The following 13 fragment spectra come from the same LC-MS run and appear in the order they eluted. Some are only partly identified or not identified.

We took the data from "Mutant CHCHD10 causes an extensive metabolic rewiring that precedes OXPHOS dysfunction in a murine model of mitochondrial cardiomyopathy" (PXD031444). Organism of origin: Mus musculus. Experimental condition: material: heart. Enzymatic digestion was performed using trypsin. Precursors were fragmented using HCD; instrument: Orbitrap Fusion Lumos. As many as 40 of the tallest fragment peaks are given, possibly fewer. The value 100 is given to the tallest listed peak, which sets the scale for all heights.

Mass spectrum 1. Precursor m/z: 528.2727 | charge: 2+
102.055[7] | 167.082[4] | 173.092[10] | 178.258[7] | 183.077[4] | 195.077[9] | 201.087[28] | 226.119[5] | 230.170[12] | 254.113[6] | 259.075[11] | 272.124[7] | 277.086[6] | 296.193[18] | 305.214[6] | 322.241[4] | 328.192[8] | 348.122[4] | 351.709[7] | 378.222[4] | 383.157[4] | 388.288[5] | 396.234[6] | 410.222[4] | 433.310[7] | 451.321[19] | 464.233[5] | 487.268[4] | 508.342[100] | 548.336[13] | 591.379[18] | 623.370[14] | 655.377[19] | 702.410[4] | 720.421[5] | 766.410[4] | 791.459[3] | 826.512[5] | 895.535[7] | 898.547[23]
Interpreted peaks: 451.321: y1+, 508.342: y2+, 655.377: y3+, 201.087: b2+, 272.124: b3+, 433.310: y1-H2O+, 591.379: y3-CH4SO+, 720.421: y4-CH4SO+, 766.410: y4-H2O+, 791.459: y5-CH4SO+, 183.077: b2-H2O+, 254.113: b3-H2O+, 383.157: b4-H2O+, 102.055: a1+, 173.092: a2+, 259.075: int(EM[Oxidation]-H2O), 277.086: int(EM[Oxidation]), 348.122: int(AEM[Oxidation]), 305.214: whole tag
Interpretation: EAAEM[Oxidation]GK[TMTpro] (secure)
Elemental formula: C37[13C]7H75N9[15N]2O16S
Bonds covered: 5 of 6
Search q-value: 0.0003

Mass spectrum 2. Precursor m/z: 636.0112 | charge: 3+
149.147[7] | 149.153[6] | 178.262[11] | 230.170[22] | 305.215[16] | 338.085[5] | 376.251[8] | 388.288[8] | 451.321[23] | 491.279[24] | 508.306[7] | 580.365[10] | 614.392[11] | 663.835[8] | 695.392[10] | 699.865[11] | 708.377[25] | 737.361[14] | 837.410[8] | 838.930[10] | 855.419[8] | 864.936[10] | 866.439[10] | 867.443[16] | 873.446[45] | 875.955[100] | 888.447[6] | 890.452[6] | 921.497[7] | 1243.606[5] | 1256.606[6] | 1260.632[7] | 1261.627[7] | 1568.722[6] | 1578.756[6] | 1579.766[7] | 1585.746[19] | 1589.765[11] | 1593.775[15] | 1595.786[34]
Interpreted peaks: 451.321: y1+, 580.365: y2+, 695.392: y3+, 708.377: y9++, 376.251: b1+, 491.279: b2+, 855.419: b5+, 663.835: b9++, 921.497: y5-NH3+, 699.865: y9-NH3++, 837.410: b5-H2O+, 305.215: whole tag
Interpretation: [TMTpro]-ADW[Trp->Kynurenin]SSLSRDEK[TMTpro] (probable)
Elemental formula: C69[13C]14H134N18[15N]4O28
Bonds covered: 6 of 10
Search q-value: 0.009
From protein: Cytochrome c oxidase subunit 4 isoform 1, mitochondrial (Cox4i1, P19783)
Position in protein: 68-78

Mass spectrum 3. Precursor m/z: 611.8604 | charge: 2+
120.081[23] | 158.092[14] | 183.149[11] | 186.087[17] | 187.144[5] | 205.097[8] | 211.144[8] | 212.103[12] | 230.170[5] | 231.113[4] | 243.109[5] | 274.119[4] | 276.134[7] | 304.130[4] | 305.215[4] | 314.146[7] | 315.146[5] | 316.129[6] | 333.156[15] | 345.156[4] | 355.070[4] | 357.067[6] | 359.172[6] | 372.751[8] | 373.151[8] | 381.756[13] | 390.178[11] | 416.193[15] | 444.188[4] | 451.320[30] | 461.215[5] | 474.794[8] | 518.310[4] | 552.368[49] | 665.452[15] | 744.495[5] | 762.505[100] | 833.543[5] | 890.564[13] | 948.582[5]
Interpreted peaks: 451.320: y1+, 552.368: y2+, 665.452: y3+, 762.505: y4+, 381.756: y4++, 833.543: y5+, 890.564: y6+, 186.087: b2+, 333.156: b3+, 390.178: b4+, 461.215: b5+, 744.495: y4-H2O+, 372.751: y4-H2O++, 315.146: b3-H2O+, 316.129: b3-NH3+, 373.151: b4-NH3+, 444.188: b5-NH3+, 158.092: a2+, 183.149: int(PL-CO), 205.097: int(FG), 211.144: int(PL), 276.134: int(AFG), 120.081: imm F, 305.215: whole tag
Interpretation: NAFGAPLTK[TMTpro] (secure)
Elemental formula: C50[13C]7H92N12[15N]2O15
Bonds covered: 7 of 8
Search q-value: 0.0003
From protein: Short-chain specific acyl-CoA dehydrogenase, mitochondrial (Acads, Q07417)
Position in protein: 298-306

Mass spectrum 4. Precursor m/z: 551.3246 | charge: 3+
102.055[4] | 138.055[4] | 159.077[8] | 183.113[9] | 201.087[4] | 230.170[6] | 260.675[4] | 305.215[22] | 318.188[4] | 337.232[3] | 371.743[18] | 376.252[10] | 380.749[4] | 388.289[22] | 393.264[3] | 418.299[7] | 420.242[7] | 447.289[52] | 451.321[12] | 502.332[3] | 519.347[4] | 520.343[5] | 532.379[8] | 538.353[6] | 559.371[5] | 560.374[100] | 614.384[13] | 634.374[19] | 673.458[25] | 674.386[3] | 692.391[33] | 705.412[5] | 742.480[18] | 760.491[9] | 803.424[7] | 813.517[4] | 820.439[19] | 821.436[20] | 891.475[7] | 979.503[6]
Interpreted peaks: 451.321: y1+, 520.343: y2+, 260.675: y2++, 318.188: y3++, 692.391: y4+, 821.436: y5+, 979.503: y7+, 376.252: b1+, 447.289: b2+, 560.374: b3+, 673.458: b4+, 760.491: b5+, 502.332: y2-H2O+, 674.386: y4-H2O+, 803.424: y5-H2O+, 742.480: b5-H2O+, 813.517: b6-H2O+, 532.379: a3+, 159.077: int(SA), 201.087: int(AE), 102.055: imm E, 305.215: whole tag
Interpretation: [TMTpro]-AAIISAEGDS[Dehydrated]K[TMTpro] (uncertain); else [TMTpro]-AAIISAEGD[Dehydrated]SK[TMTpro] (outside chance)
Localization is not certain.
From protein: Prohibitin 1 (Phb1, P67778)
Position in protein: 209-219

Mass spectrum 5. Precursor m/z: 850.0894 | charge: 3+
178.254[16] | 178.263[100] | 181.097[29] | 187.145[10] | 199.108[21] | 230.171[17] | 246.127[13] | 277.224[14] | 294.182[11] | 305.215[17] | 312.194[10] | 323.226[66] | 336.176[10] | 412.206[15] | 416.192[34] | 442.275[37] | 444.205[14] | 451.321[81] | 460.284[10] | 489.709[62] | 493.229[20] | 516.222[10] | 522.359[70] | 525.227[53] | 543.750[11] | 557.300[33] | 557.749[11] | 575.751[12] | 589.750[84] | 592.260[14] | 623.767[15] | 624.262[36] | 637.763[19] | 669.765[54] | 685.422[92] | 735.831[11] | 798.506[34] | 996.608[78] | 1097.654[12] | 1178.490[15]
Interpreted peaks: 451.321: y1+, 522.359: y2+, 685.422: y3+, 798.506: y4+, 996.608: y6+, 1097.654: y7+, 442.275: b1+, 557.300: b2+, 336.176: b3++, 416.192: b4++, 489.709: b5++, 525.227: b6++, 1178.490: b7+, 589.750: b7++, 669.765: b8++, 516.222: b6-H2O++, 181.097: int(TP-H2O), 199.108: int(TP), 294.182: int(LTP-H2O), 312.194: int(LTP), 305.215: whole tag
Interpretation: [TMTpro]-HN[Deamidated]NC[Carbamidomethyl]M[Oxidation]AEC[Carbamidomethyl]LTPTIYAK[TMTpro] (probable); else [TMTpro]-HNN[Deamidated]C[Carbamidomethyl]M[Oxidation]AEC[Carbamidomethyl]LTPTIYAK[TMTpro] (outside chance)
Localization is not certain.
Elemental formula: C96[13C]14H176N24[15N]4O34S3
Bonds covered: 14 of 15
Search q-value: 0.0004
From protein: Creatine kinase S-type, mitochondrial (Ckmt2, Q6P8J7)
Position in protein: 60-75

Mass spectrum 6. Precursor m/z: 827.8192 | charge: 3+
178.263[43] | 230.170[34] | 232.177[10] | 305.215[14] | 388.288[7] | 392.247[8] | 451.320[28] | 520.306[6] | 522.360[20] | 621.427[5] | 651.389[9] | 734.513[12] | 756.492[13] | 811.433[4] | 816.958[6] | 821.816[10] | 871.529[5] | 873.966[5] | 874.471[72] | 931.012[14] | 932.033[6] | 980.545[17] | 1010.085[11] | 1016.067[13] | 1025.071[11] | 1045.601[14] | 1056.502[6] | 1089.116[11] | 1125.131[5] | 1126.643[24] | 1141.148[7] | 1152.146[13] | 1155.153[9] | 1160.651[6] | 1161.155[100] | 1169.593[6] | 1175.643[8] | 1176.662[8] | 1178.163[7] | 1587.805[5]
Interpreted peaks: 451.320: y1+, 522.360: y2+, 621.427: y3+, 734.513: y4+, 932.033: y11++, 1010.085: y13++, 1045.601: y14++, 392.247: b1+, 520.306: b3+, 651.389: b7++, 816.958: b10++, 874.471: b11++, 931.012: b12++, 980.545: b13++, 1016.067: b14++, 821.816: prec-H2O+++, 305.215: whole tag
Interpretation: [TMTpro]-SAGVK[TMTpro]VETTEDLVAK[TMTpro], carrying a sodium ion in place of a proton (+21.982 Da) at an undetermined site (probable)
From protein: Electron transfer flavoprotein subunit beta (Etfb, Q9DCW4)
Position in protein: 234-248

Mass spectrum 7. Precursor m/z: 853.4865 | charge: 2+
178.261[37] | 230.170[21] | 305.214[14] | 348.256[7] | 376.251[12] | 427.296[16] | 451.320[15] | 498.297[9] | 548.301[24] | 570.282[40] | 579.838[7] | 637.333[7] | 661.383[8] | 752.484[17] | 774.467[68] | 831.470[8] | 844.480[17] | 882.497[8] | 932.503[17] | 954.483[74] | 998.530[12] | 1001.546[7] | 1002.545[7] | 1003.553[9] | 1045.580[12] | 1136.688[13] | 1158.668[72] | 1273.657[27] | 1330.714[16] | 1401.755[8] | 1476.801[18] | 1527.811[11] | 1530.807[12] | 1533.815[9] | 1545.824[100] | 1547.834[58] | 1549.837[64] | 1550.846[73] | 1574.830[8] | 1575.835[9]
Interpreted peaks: 451.320: y1+, 752.484: y4+, 1045.580: y7+, 1158.668: y8+, 579.838: y8++, 1330.714: y10+, 376.251: b1+, 548.301: b3+, 661.383: b4+, 954.483: b7+, 348.256: a1+, 844.480: prec-H2O++, 305.214: whole tag
Interpretation: [TMTpro]-AGDLGVDLTSK[TMTpro] + a sodium ion in place of a proton (+21.982 Da) (site open) (probable)
From protein: Electron transfer flavoprotein subunit beta (Etfb, Q9DCW4)
Position in protein: 211-221

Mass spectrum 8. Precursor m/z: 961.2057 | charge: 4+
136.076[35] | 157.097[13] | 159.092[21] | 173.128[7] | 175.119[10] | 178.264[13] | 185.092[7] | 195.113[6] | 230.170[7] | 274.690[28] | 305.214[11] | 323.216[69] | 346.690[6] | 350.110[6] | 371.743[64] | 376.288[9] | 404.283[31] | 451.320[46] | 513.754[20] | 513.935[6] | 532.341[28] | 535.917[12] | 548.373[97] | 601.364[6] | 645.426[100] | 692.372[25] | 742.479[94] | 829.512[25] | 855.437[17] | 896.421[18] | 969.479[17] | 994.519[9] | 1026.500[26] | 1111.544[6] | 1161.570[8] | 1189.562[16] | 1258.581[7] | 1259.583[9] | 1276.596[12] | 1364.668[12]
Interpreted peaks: 451.320: y1+, 548.373: y2+, 274.690: y2++, 645.426: y3+, 323.216: y3++, 742.479: y4+, 371.743: y4++, 829.512: y5+, 404.283: b1+, 532.341: b2+, 692.372: b3+, 855.437: b4+, 969.479: b5+, 1026.500: b6+, 1189.562: b7+, 1276.596: b8+, 896.421: y13-NH3++, 1258.581: b8-H2O+, 376.288: a1+, 1161.570: a7+, 157.097: int(SP-CO), 185.092: int(SP), 195.113: int(PP), 136.076: imm Y, 159.092: imm W, 305.214: whole tag, 1259.583: b8-H2O+ M+1
Interpretation: [TMTpro]-VQC[Carbamidomethyl]YNGYSLQNGQDTMTC[Carbamidomethyl]TENGWSPPPK[TMTpro] picked at isotope +1 (favoured); else [TMTpro]-VQC[Carbamidomethyl]YNGYSLQN[Deamidated]GQDTMTC[Carbamidomethyl]TENGWSPPPK[TMTpro] (outside chance); else [TMTpro]-VQC[Carbamidomethyl]YNGYSLQNGQDTMTC[Carbamidomethyl]TEN[Deamidated]GWSPPPK[TMTpro] (outside chance)
Either deamidation, or the instrument picked a heavier isotope.

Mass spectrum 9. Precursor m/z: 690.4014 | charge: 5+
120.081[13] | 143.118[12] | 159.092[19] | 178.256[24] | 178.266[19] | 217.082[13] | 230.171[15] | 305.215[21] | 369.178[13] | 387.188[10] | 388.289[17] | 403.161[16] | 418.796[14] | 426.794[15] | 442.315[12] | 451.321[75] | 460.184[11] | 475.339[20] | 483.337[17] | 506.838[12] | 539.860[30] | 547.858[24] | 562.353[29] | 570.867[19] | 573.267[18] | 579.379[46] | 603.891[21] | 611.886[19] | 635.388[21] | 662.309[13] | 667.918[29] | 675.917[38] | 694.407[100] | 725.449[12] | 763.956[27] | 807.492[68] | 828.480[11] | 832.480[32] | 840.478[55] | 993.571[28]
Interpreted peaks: no assignments
Interpretation: no reliable match

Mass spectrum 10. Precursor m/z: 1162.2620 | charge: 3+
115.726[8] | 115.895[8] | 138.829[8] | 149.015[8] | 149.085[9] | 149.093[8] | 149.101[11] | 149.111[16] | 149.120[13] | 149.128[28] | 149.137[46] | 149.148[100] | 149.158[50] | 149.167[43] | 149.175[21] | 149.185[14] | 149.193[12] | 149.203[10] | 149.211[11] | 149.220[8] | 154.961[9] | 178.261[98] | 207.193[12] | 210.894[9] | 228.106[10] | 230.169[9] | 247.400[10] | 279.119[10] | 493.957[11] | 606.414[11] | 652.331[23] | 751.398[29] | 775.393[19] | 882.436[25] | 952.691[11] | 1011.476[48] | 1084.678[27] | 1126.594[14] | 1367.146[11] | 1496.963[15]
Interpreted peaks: 1084.678: y7+, 652.331: b3+, 751.398: b4+, 882.436: b5+, 1011.476: b6+
Interpretation: [TMTpro]-DMTVMEPAPAWFEC[Carbamidomethyl]ETSIPSVRPPK[TMTpro] picked at isotope +1 (uncertain)

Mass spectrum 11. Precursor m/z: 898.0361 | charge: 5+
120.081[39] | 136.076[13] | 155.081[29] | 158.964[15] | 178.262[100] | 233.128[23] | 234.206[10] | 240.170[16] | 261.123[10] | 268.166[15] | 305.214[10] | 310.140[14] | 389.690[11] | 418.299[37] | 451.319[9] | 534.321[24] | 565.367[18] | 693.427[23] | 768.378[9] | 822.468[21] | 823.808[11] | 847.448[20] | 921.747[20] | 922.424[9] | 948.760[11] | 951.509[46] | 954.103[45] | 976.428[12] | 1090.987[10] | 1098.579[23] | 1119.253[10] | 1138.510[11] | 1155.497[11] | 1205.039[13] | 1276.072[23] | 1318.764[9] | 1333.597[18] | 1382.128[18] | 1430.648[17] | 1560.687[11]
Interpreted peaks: 768.378: y6+, 1090.987: y18++, 1205.039: y20++, 1276.072: y22++, 1333.597: y23++, 1382.128: y24++, 921.747: y24+++, 1430.648: y25++, 954.103: y25+++, 418.299: b1+, 565.367: b2+, 693.427: b3+, 822.468: b4+, 951.509: b5+, 1098.579: b6+, 155.081: int(PG), 233.128: int(PY-CO), 261.123: int(PY), 268.166: int(PGI), 310.140: int(PPD), 120.081: imm F, 136.076: imm Y, 305.214: whole tag
Interpretation: [TMTpro]-LFQEEFPGIPYPPDAAVEC[Carbamidomethyl]HRGEC[Carbamidomethyl]QSEGVLFFQGNR picked at isotope +1 (probable)
Elemental formula: C194[13C]7H295N51[15N]2O60S2
Bonds covered: 13 of 35
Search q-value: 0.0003

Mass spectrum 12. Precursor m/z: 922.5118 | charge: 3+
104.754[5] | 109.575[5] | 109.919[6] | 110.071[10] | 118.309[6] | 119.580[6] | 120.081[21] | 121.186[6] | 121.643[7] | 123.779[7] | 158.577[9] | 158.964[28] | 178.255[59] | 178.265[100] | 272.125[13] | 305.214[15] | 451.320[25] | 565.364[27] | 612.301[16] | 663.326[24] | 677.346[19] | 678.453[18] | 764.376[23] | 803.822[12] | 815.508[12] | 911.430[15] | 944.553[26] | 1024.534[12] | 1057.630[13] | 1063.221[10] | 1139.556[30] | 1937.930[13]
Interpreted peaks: 451.320: y1+, 565.364: y2+, 678.453: y3+, 815.508: y4+, 944.553: y5+, 1057.630: y6+, 663.326: b3+, 764.376: b4+, 1024.534: b6+, 1139.556: b7+, 110.071: imm H, 120.081: imm F, 305.214: whole tag
Interpretation: [TMTpro]-NEN[Deamidated]TFLDLTVQQIEHLNK[TMTpro] (uncertain); else [TMTpro]-N[Deamidated]ENTFLDLTVQQIEHLNK[TMTpro] (uncertain)
Localization is not certain.
From protein: UTP--glucose-1-phosphate uridylyltransferase (Ugp2, Q91ZJ5)
Position in protein: 134-151

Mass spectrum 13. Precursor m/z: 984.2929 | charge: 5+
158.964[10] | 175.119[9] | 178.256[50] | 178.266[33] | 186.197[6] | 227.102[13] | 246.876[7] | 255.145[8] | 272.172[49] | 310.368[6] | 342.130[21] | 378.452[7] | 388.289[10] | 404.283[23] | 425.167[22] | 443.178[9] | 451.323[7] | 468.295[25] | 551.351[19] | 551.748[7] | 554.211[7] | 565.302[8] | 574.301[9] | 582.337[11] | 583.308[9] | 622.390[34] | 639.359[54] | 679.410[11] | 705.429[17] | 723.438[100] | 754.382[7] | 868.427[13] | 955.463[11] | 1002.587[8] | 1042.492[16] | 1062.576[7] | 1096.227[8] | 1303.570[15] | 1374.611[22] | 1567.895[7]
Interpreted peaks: 175.119: y1+, 272.172: y2+, 468.295: y4+, 582.337: y5+, 639.359: y6+, 754.382: y7+, 868.427: y8+, 955.463: y9+, 1042.492: y10+, 1303.570: y12+, 1374.611: y13+, 404.283: b1+, 551.351: b2+, 622.390: b3+, 723.438: b4+, 1062.576: b14++, 255.145: y2-NH3+, 705.429: b4-H2O+, 227.102: int(PE), 342.130: int(PED), 443.178: int(TPED)
Interpretation: [TMTpro]-VFATPEDTEVSPNK[TMTpro]GTLSVMDQFAQEIATC[Carbamidomethyl]SSNN[Deamidated]GNPVPR (probable)
Elemental formula: C198[13C]14H336N52[15N]4O73S2
Bonds covered: 16 of 39
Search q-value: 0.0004
From protein: Basal cell adhesion molecule (Bcam, Q9R069)
Position in protein: 136-175